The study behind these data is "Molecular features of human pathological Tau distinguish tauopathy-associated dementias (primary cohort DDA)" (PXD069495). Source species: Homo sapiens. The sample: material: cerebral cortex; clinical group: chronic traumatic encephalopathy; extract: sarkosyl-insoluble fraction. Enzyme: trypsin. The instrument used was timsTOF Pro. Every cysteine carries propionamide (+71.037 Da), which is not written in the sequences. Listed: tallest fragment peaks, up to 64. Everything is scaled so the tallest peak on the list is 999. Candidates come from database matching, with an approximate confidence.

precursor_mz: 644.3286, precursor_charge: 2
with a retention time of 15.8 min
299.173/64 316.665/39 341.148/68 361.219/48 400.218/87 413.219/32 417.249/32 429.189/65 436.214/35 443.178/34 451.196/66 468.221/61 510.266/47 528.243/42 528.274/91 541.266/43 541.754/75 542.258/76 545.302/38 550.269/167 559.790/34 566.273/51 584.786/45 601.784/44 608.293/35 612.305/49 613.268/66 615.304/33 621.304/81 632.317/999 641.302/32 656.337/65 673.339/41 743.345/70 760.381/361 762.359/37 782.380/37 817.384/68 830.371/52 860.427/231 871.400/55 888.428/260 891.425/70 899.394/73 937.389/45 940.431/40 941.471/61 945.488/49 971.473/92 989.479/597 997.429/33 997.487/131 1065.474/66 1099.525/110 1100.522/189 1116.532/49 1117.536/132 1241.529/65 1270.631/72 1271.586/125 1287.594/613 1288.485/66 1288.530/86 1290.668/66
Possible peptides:
1. AVQTQQPCSVR, very strong
Share of listed intensity explained: 52% | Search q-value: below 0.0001 | Protein: Serine/threonine-protein kinase WNK2 (WNK2, Q9Y3S1) | Location: 2044-2054 | Measured neutral mass: 1286.643 Da | Order not fixed by the main ion series: A1-V2, P7-C8, S9-R11
Fragment ions: 299.173 [b3], 316.665 [y5++], 361.219 [y3], 400.218 [b4], 436.214 [y7-NH3++], 510.266 [b5-H2O], 528.274 [b5], 550.269 [y9-H2O++], 632.317 [y5], 656.337 [b6], 743.345 [y6-NH3], 760.381 [y6], 871.400 [y7-NH3], 888.428 [y7], 971.473 [y8-H2O], 989.479 [y8], 997.429 [b9-NH3], 1099.525 [y9-H2O], 1100.522 [y9-NH3], 1117.536 [y9]